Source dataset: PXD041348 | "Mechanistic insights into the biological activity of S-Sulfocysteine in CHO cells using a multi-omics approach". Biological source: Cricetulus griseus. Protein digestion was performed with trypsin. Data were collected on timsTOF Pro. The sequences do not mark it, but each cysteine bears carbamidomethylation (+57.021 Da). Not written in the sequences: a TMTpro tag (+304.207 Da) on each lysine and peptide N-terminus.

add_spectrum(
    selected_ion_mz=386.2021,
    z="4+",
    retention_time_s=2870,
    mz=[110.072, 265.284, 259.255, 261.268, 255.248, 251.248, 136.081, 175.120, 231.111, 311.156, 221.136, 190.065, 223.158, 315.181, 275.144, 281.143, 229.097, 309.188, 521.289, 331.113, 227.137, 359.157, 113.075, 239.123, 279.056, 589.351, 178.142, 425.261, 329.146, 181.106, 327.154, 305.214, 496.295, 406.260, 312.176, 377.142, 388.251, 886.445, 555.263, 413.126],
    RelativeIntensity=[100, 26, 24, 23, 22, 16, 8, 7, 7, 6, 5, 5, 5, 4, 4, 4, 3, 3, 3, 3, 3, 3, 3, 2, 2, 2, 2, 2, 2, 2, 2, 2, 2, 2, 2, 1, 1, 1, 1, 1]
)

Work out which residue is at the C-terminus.
Arginine (R).

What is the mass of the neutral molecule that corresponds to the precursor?
The calculation (m/z − 1.00728) × 4 returns 1540.779 Da.

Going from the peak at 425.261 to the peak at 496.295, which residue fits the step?
The two peaks differ by 71.034; this matches alanine (A), residue mass 71.037.

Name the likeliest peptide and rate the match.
{"TDLCDHALHR": "firm"}

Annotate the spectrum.
110.072 = imm(H) | 175.120 = y1 | 305.214 = intact tag | 312.176 = y2 | 406.260 = b1 | 425.261 = y3 | 496.295 = y4 | 521.289 = b2

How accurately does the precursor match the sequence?
The calculated m/z comes out at 386.2008, for an error of +3.4 ppm.

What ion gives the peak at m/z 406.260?
mz=406.260; ion=b1; description=the first residue (T), charge 1+